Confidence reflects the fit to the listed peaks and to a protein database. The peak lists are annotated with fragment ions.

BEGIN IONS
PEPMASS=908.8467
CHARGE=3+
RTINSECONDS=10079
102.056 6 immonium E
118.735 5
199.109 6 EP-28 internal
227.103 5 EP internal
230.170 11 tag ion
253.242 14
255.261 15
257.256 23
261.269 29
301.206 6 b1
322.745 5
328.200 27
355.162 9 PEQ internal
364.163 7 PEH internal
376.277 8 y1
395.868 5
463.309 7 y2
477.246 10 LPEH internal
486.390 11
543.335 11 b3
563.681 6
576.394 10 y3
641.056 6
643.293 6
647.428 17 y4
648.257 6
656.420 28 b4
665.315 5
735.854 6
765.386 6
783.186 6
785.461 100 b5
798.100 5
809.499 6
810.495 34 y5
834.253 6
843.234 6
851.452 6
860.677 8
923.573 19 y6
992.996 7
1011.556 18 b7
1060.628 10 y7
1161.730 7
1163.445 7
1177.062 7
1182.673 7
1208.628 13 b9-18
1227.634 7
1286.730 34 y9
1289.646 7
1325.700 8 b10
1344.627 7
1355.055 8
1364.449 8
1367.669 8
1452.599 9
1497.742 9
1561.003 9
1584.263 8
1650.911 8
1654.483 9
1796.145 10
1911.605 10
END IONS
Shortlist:
1. (+229.16)-AIEIEPEQSVLPEHLYALSK(+229.16), probability 99%
Mods: a TMT 6/10/11-plex tag on the N-terminus and a TMT 6/10/11-plex tag on K20; Elemental formula: C119[13C]8H204N26[15N]2O37; Calculated mass: 2723.5151 Da; Matched intensity: 51%; Backbone bonds with an ion: 14 of 19; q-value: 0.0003; Organism: Mytilus galloprovincialis; Observed mass: 2723.518 Da; Order taken from the database: I2-E3, P6-E7, Q8-V10, P12-E13

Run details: Origin (species): Mytilus galloprovincialis. Sample details: run type: fraction series; material: gills; mixed conditions: control, solvent control (acetone) and TDCPP 10 µg/L at 7 and 28 days; extract: high pH reversed-phase peptide fraction; fraction: fraction 4. Digestion: trypsin. Which instrument? LTQ Orbitrap Elite.